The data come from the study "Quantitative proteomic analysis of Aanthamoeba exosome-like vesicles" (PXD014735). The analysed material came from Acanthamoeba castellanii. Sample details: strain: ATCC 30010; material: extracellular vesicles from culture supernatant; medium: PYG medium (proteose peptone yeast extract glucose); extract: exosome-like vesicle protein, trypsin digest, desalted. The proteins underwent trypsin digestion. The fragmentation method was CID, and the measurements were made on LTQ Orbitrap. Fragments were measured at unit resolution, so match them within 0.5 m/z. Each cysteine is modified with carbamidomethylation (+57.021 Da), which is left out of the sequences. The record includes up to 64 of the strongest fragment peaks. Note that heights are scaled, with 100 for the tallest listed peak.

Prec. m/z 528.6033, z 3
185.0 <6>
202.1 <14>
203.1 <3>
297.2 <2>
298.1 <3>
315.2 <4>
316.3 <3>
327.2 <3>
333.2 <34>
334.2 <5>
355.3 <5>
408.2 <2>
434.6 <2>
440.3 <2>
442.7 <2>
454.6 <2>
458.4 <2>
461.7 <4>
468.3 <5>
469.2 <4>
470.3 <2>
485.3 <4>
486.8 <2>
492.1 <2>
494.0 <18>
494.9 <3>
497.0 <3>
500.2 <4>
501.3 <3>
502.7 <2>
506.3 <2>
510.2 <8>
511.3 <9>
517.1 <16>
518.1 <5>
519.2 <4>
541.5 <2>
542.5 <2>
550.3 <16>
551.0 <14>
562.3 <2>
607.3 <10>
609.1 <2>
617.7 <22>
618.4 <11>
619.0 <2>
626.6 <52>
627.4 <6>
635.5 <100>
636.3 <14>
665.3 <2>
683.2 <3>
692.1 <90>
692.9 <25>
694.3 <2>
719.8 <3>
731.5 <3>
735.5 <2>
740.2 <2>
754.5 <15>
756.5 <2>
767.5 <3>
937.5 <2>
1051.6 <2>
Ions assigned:
y10^2+ 635.5
y11^2+ 692.1
b11^2+ 626.6
y2 333.2
b11-18^2+ or b11-17^2+ 617.7
y7^2+ 494.0
y8^2+ 550.3
b2 202.1
y9^2+ 607.3
b2-17 185.0
b5-17 468.3
b5 485.3
b3-17 298.1
b7 735.5
Peptide: SNLGLIHYHTDWK (confident)
Elemental formula: C73H106N20O20 | Theoretical neutral mass: 1582.7892 Da | Bonds covered: 7 of 12 | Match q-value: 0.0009 | Protein match: Phospholipase (ACA1_280270, L8H655) | Protein positions: 233-245 | Protein's organism: Acanthamoeba castellanii